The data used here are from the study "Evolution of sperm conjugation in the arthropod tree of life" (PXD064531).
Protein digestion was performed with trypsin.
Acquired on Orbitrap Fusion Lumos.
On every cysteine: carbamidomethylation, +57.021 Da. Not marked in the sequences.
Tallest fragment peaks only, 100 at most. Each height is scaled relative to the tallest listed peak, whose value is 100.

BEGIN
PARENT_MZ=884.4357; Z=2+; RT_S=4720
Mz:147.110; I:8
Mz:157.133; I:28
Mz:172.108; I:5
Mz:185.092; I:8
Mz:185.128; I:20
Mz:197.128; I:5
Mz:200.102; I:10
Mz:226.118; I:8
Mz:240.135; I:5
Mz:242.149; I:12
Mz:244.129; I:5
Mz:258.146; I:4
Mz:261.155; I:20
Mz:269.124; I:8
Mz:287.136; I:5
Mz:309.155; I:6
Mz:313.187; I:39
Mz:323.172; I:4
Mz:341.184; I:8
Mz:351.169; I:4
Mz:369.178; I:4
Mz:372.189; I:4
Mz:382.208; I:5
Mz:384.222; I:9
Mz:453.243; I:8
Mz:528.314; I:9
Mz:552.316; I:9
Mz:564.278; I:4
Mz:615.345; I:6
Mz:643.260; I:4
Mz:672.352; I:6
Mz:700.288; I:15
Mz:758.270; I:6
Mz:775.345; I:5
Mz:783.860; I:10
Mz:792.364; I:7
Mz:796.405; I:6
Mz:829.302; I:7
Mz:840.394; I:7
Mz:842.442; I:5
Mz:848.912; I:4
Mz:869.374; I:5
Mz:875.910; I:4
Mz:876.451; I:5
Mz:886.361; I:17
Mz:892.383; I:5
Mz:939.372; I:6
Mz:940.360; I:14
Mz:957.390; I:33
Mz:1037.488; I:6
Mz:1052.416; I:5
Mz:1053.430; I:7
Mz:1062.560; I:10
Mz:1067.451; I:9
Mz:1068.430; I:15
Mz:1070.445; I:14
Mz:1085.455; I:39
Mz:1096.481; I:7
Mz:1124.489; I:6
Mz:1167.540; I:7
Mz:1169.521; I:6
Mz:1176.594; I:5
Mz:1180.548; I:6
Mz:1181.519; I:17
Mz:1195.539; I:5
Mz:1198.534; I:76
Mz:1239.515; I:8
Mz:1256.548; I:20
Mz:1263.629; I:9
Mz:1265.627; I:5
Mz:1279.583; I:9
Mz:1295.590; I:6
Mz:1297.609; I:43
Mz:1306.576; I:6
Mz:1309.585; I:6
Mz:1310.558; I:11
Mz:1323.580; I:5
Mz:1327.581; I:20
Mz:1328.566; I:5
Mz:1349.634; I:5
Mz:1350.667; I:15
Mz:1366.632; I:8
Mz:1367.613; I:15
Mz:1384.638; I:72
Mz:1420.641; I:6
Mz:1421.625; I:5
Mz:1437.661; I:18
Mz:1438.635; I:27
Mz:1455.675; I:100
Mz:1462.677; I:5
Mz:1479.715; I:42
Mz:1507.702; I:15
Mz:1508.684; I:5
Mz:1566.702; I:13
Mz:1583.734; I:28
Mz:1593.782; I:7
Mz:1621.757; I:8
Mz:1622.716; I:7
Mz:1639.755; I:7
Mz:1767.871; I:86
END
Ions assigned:
1455.675  y14
1198.534  y11
1384.638  y13
1297.609  y12
1479.715  a15
313.187  b3
1085.455  y10
957.390  y9
157.133  a2
1583.734  y15
1438.635  y14-NH3
185.128  b2
261.155  y2
1437.661  y14-H2O
886.361  y8
1181.519  y11-NH3
1507.702  b15
700.288  y7
1068.430  y10-NH3
1367.613  y13-NH3
940.360  y9-NH3
1566.702  y15-NH3
242.149  internal LQ
783.860  y15-NH3++
200.102  internal QA
552.316  b6-H2O
384.222  b4
1067.451  y10-H2O
1279.583  y12-H2O
1366.632  y13-H2O
147.110  y1
1621.757  b16
453.243  b5-H2O
792.364  y15++
840.394  y16-NH3++
1180.548  y11-H2O
939.372  y9-H2O
244.129  y2-NH3
240.135  internal ASV-H2O
172.108  internal QA-CO
848.912  y16++
875.910  precursor-NH3++
643.260  y6
258.146  internal ASV
Likeliest peptide: ALQASVLQAWGGSSENK, carrying a sodium ion in place of a proton (+21.982 Da) at an undetermined site
Conf.: fairly high, 90%
Also possible: none
Precursor neutral mass: 1766.857 Da